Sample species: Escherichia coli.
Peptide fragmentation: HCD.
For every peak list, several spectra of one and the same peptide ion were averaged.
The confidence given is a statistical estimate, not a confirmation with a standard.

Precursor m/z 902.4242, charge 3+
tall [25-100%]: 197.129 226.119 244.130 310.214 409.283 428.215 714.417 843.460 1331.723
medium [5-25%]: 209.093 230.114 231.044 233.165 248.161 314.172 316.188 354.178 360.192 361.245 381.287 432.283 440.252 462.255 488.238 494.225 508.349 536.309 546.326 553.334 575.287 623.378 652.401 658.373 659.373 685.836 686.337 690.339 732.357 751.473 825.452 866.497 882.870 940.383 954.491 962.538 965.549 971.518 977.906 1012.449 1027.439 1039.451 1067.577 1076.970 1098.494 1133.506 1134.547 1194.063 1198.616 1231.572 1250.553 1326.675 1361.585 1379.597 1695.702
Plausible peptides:
#1 DKPVIVVDGSGMQC[Glutathione]QEPANALTK (high)
PTMs: glutathionylation on C14; Elemental formula: C111H185N31O41S3; Theoretical neutral mass: 2704.2506 Da; Protein: Uncharacterized protein YibN (yibN, P0AG27); Position in protein: 94-116; Protein's organism: Escherichia coli
Fragment annotation: internal-PV 197.129 | b2-H2O 226.119 | b2 244.130 | y2 248.161 | internal-PVI 310.214 | internal-VVD 314.172 | internal-PANA 354.178 | y3 361.245 | internal-PVIV 409.283 | y4 432.283 | b4 440.252 | internal-PVIVV 508.349 | b5-NH3 536.309 | y5 546.326 | b5 553.334 | internal-PVIVVD 623.378 | b6 652.401 | y7 714.417 | b7 751.473 | y8-H2O 825.452 | y8 843.460 | b8 866.497 | y14-H2O²⁺ 882.870 | y9-NH3 954.491 | y9 971.518 | y16²⁺ 977.906 | y17²⁺ 1027.439 | b11 1067.577 | y18²⁺ 1076.970 | y19²⁺ 1133.506 | b12 1198.616 | y21²⁺ 1231.572 | b13 1326.675 | y10-H2O 1361.585 | y10 1379.597 | y13 1695.702